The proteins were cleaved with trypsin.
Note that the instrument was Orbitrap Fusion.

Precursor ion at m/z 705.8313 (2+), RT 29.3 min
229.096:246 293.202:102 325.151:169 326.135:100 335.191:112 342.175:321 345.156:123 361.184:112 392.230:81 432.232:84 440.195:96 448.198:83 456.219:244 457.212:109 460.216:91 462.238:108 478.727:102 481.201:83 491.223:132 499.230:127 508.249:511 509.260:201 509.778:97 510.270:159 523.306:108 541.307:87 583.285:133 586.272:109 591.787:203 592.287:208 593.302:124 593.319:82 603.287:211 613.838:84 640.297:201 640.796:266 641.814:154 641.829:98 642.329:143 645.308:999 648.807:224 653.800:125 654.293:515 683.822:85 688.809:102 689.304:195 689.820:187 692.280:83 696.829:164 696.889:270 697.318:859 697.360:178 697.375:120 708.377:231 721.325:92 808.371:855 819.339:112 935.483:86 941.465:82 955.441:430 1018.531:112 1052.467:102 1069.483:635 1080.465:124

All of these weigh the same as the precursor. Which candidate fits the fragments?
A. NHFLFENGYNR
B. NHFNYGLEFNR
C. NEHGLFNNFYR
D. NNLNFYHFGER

Final answer: D, NNLNFYHFGER. Ion types: b and y; matched: 1 for A, 1 for B, 1 for C and 12 for D.

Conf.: 99%
Annotation: 361.184 -> y3+, 508.249 -> y4+, 645.308 -> y5+, 808.371 -> y6+, 955.441 -> y7+, 1069.483 -> y8+, 591.787 -> y9++, 648.807 -> y10++, 229.096 -> b2+, 342.175 -> b3+, 456.219 -> b4+, 603.287 -> b5+, 491.223 -> y4-NH3+, 1052.467 -> y8-NH3+, 640.297 -> y10-NH3++, 325.151 -> b3-NH3+, 696.829 -> p-H2O++, 697.318 -> p-NH3++, 448.198 -> internal-FYH, 592.287 -> y9++ isotope, 640.796 -> y10-NH3++ isotope